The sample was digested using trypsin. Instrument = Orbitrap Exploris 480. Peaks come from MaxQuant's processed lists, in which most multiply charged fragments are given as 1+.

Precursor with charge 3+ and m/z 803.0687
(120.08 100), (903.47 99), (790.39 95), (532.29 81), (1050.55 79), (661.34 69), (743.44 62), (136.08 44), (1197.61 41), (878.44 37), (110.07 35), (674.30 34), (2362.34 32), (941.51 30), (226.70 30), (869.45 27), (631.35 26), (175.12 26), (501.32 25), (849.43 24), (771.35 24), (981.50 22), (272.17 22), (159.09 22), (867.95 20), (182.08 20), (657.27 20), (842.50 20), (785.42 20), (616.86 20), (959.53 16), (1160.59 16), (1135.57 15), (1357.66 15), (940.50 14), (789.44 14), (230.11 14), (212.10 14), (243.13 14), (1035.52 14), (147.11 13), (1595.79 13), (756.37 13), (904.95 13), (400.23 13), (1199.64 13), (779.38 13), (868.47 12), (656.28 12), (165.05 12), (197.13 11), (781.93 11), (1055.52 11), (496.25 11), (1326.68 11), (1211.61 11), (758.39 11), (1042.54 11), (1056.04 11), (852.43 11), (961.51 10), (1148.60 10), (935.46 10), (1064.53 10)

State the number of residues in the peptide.
It contains 21 residues.

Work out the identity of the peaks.
175.12 y1 +R, 501.32 y5, 661.34 y6 +C[+57.0215], 790.39 y7 +E, 903.47 y8 +L, 1050.55 y9 +F, 1197.61 y10 +F, 674.30 b6, 771.35 b7 +P, 981.50 b9 +PL, 1357.66 b12 +TQF, 496.25 b5-H2O, 656.28 b6-H2O, 657.27 b6-NH3, 1064.53 b10-H2O, 212.10 internal TQ-H2O, 230.11 internal TQ, 243.13 internal LE, 120.08 imm. F

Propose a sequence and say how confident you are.
QALSNC[+57.0215]PPLTQFFLEC[+57.0215]GGLVR (firm)

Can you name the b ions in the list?
b6, b7, b9 and b12.

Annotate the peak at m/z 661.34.
m/z 661.34 is due to y6, that is, the last 6 residues (CGGLVR), charge 1+.

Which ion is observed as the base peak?
At m/z 120.08 the ion is imm. F, which denotes the immonium ion of phenylalanine.